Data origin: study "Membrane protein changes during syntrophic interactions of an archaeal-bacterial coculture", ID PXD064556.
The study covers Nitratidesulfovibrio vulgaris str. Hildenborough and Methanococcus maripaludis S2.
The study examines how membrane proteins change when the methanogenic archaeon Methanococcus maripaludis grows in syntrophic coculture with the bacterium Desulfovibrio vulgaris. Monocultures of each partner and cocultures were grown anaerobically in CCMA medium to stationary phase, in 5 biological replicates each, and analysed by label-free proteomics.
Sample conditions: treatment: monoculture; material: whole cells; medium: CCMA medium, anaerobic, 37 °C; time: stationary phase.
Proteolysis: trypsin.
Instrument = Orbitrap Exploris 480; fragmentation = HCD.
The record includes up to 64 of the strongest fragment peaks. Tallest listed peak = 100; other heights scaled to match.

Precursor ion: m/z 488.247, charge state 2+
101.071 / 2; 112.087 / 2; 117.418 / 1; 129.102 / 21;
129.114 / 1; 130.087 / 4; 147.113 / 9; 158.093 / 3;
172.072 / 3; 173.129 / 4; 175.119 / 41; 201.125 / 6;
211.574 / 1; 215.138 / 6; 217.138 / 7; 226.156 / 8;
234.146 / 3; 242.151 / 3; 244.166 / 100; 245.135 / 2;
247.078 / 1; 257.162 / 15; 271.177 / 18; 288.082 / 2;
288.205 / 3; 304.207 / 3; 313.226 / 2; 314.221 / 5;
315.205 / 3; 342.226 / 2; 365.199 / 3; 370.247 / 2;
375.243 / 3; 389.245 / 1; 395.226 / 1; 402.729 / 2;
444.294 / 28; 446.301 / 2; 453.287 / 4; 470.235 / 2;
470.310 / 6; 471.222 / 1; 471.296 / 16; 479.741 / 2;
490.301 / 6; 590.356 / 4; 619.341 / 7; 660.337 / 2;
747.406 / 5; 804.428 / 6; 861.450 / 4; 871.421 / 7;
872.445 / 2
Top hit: NGGQETTIR
Estimated probability: 0.99
Mods: none; Chemical formula: C38H66N14O16; Theoretical neutral mass: 974.4781 Da; Matched intensity: 26%; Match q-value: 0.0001; Taxon: Methanococcus maripaludis
Assigned peaks: y1+ = 175.119; y2+ = 288.205; y4+ = 490.301; y5+ = 619.341; y6+ = 747.406; y7+ = 804.428; y8+ = 861.450; b2+ = 172.072; y1-NH3+ = 158.093; y2-NH3+ = 271.177; y6-H2O++ = 365.199; prec-NH3++ = 479.741; immonium Q = 101.071; immonium R-NH3 = 112.087; immonium R = 129.114